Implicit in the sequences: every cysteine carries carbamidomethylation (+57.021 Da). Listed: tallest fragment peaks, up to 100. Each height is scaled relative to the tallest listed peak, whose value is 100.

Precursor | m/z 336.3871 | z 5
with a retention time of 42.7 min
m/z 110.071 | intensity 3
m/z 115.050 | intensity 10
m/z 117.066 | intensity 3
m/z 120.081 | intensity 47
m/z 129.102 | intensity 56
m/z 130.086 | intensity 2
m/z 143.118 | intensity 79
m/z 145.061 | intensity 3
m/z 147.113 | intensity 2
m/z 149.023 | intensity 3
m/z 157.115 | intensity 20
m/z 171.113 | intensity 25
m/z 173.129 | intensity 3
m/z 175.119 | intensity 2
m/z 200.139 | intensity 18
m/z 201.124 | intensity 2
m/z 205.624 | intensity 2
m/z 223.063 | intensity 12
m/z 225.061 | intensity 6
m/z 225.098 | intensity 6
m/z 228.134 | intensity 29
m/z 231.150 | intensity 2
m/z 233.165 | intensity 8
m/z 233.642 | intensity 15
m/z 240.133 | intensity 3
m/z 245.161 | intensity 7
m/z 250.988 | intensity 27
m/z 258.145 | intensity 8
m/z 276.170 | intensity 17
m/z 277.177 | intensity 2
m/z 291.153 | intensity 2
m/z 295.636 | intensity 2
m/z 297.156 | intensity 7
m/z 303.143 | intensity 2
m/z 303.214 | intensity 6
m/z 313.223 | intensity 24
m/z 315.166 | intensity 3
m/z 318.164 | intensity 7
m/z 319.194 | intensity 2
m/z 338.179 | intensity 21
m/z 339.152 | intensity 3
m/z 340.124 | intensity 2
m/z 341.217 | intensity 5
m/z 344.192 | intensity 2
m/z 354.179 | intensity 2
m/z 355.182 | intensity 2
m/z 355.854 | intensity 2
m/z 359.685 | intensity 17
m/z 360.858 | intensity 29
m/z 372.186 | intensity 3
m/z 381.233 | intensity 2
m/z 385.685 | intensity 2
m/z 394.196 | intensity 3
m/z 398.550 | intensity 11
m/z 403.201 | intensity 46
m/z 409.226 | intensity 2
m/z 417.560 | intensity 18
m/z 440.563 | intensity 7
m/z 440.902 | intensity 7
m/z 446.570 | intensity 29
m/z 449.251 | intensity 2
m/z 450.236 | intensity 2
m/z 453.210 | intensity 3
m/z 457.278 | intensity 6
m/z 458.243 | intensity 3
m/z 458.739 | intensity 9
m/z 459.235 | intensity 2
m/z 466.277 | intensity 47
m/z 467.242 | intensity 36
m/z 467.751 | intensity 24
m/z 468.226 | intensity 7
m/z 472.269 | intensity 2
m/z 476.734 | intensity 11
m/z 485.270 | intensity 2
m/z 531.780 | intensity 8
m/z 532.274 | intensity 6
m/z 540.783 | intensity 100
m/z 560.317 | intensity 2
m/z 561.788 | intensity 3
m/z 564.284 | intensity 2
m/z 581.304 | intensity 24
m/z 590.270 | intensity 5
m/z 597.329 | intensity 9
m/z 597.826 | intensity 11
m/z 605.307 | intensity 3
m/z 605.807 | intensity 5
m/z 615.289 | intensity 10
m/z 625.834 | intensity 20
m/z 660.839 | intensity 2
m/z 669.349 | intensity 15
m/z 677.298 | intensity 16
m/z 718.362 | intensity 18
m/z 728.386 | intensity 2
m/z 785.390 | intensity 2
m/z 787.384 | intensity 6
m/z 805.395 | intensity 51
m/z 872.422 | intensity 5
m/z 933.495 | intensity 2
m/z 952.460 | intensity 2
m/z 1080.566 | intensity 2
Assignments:
110.071,imm. H
115.050,int(GG)
117.066,int(SG-CO)
120.081,imm. F
129.102,y1-H2O
130.086,y1-NH3
143.118,a2
145.061,int(SG)
147.113,y1
171.113,b2
173.129,int(IS-CO)
200.139,a3
201.124,int(IS)
225.098,int(SH)
228.134,b3
233.642,y3^2
240.133,int(GIS-H2O)
258.145,int(GIS)
276.170,int(FK)
291.153,y4^2
303.214,y2
313.223,a4
315.166,int(GGIS)
340.124,int(SHD)
341.217,b4
359.685,y5^2
360.858,y8^3
394.196,y6-H2O^2
398.550,y9^3
403.201,y6^2
417.560,y10^3
446.570,y11^3
449.251,y3-NH3
457.278,a6
458.243,y7-H2O^2
458.739,y7-NH3^2
459.235,b13^3
466.277,y3
472.269,b10-NH3^2
485.270,b6
531.780,y8-H2O^2
532.274,y8-NH3^2
540.783,y8^2
581.304,y4
597.329,y9^2
597.826,y9^2 13C
625.834,y10^2
660.839,y11-NH3^2
669.349,y11^2
718.362,y5
787.384,y6-H2O
805.395,y6
933.495,y7
1080.566,y8
Assignment: IGGISGIFKSHDYRK (firm)
Chemical formula: C76H120N22O21 | Monoisotopic mass: 1676.8998 Da | Error: -0.4 ppm | Backbone bonds with an ion: 13 of 14 | From protein: Lariat debranching enzyme (DBR1, Q9UK59) | Species: Homo sapiens | Residues the ladder does not order: I1-G2

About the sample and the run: Material from Homo sapiens was analysed. The proteins were cleaved with trypsin. Acquired with HCD fragmentation.